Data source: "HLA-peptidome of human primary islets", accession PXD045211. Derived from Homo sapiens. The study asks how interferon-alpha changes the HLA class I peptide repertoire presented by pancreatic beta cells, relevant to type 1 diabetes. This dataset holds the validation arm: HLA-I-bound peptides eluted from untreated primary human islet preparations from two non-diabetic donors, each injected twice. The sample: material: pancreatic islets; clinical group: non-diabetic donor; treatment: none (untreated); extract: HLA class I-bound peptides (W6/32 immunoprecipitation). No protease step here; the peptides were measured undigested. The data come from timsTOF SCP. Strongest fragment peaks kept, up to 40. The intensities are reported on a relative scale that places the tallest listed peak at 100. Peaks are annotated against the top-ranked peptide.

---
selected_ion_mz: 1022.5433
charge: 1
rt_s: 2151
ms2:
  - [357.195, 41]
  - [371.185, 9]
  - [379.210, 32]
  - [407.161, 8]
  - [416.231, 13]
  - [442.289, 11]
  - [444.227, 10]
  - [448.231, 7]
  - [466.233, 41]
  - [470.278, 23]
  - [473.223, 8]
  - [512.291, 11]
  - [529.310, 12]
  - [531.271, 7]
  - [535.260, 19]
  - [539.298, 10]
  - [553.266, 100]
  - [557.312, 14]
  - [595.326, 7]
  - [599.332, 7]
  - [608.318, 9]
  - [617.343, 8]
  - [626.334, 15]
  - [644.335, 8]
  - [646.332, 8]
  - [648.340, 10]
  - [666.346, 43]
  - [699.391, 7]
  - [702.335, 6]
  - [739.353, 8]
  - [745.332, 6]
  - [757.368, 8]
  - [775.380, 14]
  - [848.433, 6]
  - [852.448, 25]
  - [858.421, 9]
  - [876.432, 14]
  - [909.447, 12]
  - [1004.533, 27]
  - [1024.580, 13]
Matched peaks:
* 379.21 = y3 +MTK
* 466.23 = y4 +S
* 553.27 = y5 +S
* 666.35 = y6 +L
* 852.45 = y7 +W
* 909.45 = y8 +G
* 357.20 = b3 +LGW
* 470.28 = b4 +L
* 557.31 = b5 +S
* 644.34 = b6 +S
* 775.38 = b7 +M
* 876.43 = b8 +T
* 448.23 = y4-H2O
* 535.26 = y5-H2O
* 648.34 = y6-H2O
* 539.30 = b5-H2O
* 626.33 = b6-H2O
* 757.37 = b7-H2O
* 858.42 = b8-H2O
* 442.29 = a4
* 529.31 = a5
* 848.43 = a8
* 1004.53 = precursor-H2O
* 407.16 = internal SSMT
* 444.23 = internal GWLS
First choice: LGWLSSMTK (confidence 99%)
Modified residues: none
Formula: C46H75N11O13S
Calculated monoisotopic mass: 1021.5267 Da
Intensity explained: 80%
Bond coverage: 8 of 8
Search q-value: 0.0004
From protein: Conserved oligomeric Golgi complex subunit 1 (COG1, Q8WTW3)
Protein positions: 972-980
Taxon: Homo sapiens
Precursor neutral mass: 1021.536 Da